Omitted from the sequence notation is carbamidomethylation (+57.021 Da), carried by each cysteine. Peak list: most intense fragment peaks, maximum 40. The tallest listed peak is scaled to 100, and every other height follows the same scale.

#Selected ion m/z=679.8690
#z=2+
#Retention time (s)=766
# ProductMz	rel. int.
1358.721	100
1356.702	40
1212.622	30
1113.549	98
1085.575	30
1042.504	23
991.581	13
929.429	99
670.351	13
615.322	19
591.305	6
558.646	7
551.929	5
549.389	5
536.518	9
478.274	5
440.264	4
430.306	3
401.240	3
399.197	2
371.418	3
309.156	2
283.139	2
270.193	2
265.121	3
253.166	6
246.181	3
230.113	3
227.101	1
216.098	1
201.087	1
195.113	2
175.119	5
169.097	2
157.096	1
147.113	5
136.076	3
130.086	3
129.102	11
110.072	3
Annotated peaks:
129.102,y1-H2O
130.086,y1-NH3
147.113,y1
246.181,y2
253.166,b2-NH3
270.193,b2
399.197,b8-NH3++
430.306,y4
670.351,b6
929.429,b9
1042.504,b10
1113.549,b11
1212.622,b12
1358.721,p
Sequence: LRPSTDSGDLAVK, 99%
Modifications: none | Theoretical neutral mass: 1357.7201 Da | Error: +2.4 ppm | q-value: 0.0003 | Source protein: Translation initiation factor IF-3 (CHLRE_01g001550v5, A0A2K3E4Q0) | Location: 380-392

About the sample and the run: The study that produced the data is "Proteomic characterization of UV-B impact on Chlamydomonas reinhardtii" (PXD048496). The biological material was derived from Chlamydomonas reinhardtii. Sample conditions: material: cells, membrane-enriched pellet; treatment: UV-B; time: 16 h; medium: High Salt Medium. Protease used: trypsin. Data acquired on Q Exactive HF.